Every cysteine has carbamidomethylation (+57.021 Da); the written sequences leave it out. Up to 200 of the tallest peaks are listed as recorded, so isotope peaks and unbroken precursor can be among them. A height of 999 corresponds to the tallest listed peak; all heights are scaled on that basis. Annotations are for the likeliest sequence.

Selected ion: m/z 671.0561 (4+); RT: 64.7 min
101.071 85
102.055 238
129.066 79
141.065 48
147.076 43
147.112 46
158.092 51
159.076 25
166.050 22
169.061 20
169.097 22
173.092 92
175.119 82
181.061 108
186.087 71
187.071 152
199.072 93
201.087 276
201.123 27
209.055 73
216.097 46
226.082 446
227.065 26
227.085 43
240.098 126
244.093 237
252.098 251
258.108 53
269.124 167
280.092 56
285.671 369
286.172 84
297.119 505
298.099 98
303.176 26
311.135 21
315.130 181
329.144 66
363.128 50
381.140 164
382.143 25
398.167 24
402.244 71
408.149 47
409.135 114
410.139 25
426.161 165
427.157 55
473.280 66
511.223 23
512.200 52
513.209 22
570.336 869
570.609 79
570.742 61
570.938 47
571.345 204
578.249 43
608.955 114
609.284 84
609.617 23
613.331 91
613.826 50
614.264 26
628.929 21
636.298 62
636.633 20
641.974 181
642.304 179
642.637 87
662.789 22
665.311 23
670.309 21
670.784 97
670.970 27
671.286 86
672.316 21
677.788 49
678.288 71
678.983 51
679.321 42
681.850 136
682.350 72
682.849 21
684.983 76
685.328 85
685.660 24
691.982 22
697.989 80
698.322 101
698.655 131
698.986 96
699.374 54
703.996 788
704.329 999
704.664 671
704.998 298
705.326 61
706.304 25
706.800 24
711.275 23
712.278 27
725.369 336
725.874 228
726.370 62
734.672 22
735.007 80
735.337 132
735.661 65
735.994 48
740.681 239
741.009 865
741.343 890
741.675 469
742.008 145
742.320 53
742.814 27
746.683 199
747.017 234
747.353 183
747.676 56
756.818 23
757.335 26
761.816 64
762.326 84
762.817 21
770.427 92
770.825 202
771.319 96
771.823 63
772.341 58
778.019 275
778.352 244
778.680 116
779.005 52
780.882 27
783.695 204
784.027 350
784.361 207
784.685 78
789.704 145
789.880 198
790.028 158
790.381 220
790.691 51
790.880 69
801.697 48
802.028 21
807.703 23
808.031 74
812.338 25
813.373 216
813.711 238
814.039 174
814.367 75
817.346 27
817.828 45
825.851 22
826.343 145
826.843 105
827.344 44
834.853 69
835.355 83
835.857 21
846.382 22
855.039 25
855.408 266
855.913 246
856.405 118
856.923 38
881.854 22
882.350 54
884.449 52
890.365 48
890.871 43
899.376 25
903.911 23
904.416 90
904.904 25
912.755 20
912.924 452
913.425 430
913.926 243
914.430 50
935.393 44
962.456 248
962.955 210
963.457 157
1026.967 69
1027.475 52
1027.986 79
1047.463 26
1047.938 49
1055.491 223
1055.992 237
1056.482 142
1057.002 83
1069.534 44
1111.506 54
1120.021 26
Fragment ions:
101.071 → imm. Q
102.055 → a1
158.092 → y1-NH3
159.076 → int GE-CO
169.061 → int GE-H2O
169.097 → int PA
173.092 → int AE-CO
175.119 → y1
186.087 → int NA
187.071 → int GE
201.087 → int AE
216.097 → a2
226.082 → b2-H2O
227.065 → b2-NH3
227.085 → b2-H2O 13C
240.098 → int EQ-H2O
244.093 → b2
258.108 → int EQ
285.671 → y5(2+)
286.172 → y5(2+) 13C
297.119 → b3-H2O
298.099 → b3-NH3
303.176 → y2
311.135 → int AEQ-H2O
315.130 → b3
329.144 → int AEQ
402.244 → y3
426.161 → b4-H2O
473.280 → y4
570.336 → y5
570.609 → y15(3+)
608.955 → y16(3+)
609.284 → y16(3+) 13C
609.617 → y16(3+) 13C2
613.331 → y11(2+)
641.974 → y17(3+)
642.304 → y17(3+) 13C
642.637 → y17(3+) 13C2
681.850 → y12(2+)
682.350 → y12(2+) 13C
682.849 → y12(2+) 13C2
684.983 → y18(3+)
699.374 → y6
703.996 → y19(3+)
704.329 → y19(3+) 13C
704.664 → y19(3+) 13C2
704.998 → y19(3+) 13C3
725.369 → y13(2+)
725.874 → y13(2+) 13C
726.370 → y13(2+) 13C2
746.683 → y20(3+)
747.017 → y20(3+) 13C
747.353 → y20(3+) 13C2
770.427 → y7
780.882 → y14-H2O(2+)
789.704 → y21(3+)
789.880 → y14(2+)
790.381 → y14(2+) 13C
790.880 → y14(2+) 13C2
813.373 → y22(3+)
813.711 → y22(3+) 13C
814.039 → y22(3+) 13C2
814.367 → y22(3+) 13C3
855.408 → y15(2+)
855.913 → y15(2+) 13C
884.449 → y8
890.365 → b16-H2O(2+)
890.871 → b16-H2O(2+) 13C
899.376 → b16(2+)
903.911 → y16-H2O(2+)
904.416 → y16-NH3(2+)
912.924 → y16(2+)
913.425 → y16(2+) 13C
913.926 → y16(2+) 13C2
914.430 → y16(2+) 13C3
962.456 → y17(2+)
962.955 → y17(2+) 13C
963.457 → y17(2+) 13C2
1026.967 → y18(2+)
1027.475 → y18(2+) 13C
1027.986 → y18(2+) 13C2
1047.938 → b19-NH3(2+)
1055.491 → y19(2+)
1055.992 → y19(2+) 13C
1069.534 → y10
Peptide candidates:
1. ENAEQGEVDMESHRNANAEPAVQR, 99%
Modifications: none; Molecular formula: C106H169N37O43S; Calculated monoisotopic mass: 2680.1896 Da; Mass error: +2.1 ppm; Explained intensity: 59%; Protein: CD99 antigen (CD99, P14209); Protein's organism: Homo sapiens; Measured neutral mass: 2680.195 Da; Order not shown by the fragments: E1-N2, N15-A16

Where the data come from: The sample was prepared from Homo sapiens. Sample conditions: material: colorectal tissue, microdissected cells (FFPE); clinical group: adenoma. Peptides were generated by digestion with trypsin. These are HCD spectra.